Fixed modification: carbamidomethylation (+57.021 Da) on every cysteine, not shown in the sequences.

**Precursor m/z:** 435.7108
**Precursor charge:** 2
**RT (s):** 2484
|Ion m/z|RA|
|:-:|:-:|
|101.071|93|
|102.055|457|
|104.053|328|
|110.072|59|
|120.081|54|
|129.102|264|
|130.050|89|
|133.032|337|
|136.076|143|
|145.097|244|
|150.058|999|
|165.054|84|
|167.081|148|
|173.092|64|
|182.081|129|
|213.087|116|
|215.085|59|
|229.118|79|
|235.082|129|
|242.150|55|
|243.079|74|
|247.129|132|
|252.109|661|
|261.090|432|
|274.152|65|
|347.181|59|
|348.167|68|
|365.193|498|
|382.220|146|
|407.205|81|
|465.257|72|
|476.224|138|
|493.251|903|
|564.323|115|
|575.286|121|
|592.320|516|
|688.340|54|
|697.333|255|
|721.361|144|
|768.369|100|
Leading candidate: NHLQVEM 98%
Modifications: none; Calculated mass: 869.4065 Da; Bonds covered: 5 of 6; Protein: Aldo-keto reductase family 1 member B1 (AKR1B1, P15121); Position in protein: 163-169
Assignments: y1 at 150.06 | b4 at 493.25 | b2 at 252.11 | b5 at 592.32 | b3 at 365.19 | immonium E at 102.06 | y2-H2O at 261.09 | immonium M at 104.05 | b6 at 721.36 | b4-NH3 at 476.22 | b4^2 at 247.13 | b2-NH3 at 235.08 | a5 at 564.32 | immonium Q at 101.07 | VE internal at 229.12 | a4 at 465.26 | b3-NH3 at 348.17 | immonium H at 110.07 | b3-H2O at 347.18 | LQ internal at 242.15

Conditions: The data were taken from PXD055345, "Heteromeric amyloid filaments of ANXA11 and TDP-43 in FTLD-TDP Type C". This one is from Homo sapiens. Conditions of this sample: material: prefrontal cortex, sarkosyl-insoluble filament extract; clinical group: FTLD-TDP type C; extract: sarkosyl-insoluble, chymotrypsin digest; fraction: 1. Enzyme: chymotrypsin. These are HCD spectra acquired on Q Exactive Plus.